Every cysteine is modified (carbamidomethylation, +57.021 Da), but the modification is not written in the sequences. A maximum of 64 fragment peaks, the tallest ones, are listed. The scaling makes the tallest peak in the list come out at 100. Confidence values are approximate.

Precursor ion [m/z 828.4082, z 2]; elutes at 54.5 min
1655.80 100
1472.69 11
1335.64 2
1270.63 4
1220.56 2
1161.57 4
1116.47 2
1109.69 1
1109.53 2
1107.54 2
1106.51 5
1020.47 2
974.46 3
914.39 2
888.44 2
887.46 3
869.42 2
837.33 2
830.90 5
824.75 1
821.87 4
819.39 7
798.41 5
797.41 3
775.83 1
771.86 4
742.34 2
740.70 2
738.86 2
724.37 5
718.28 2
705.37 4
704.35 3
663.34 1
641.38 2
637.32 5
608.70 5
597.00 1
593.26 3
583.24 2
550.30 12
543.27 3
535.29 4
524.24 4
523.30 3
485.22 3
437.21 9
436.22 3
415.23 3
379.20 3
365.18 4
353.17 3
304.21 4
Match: IAHDISSYSFVAM(ox)AK
Conf.: 0.99
Alternative assignments: n/a
Monoisotopic mass: 1654.8025 Da
Explained intensity: 60%
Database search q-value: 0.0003
Protein: Enoyl-[acyl-carrier-protein] reductase [NADH] FabI (fabI, P0AEK5)
Position in protein: 115-129
Measured neutral mass: 1654.802 Da
Assignments:
365.18	y3+
436.22	y4+
535.29	y5+
1106.51	y10+
771.86	y14++
437.21	b4+
550.30	b5+
724.37	b7+
974.46	b9+
1270.63	y12-CH4SO+
869.42	b8-H2O+
637.32	b12-H2O++
819.39	precursor-H2O++
1655.80	precursor+

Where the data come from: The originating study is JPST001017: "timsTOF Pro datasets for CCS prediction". The analysed material came from Escherichia coli. Sample details: run type: fraction series; extract: tryptic digest, SCX StageTip fractionation; fraction: SCX fraction 1. Proteolysis: trypsin. The mass spectrometer was timsTOF Pro.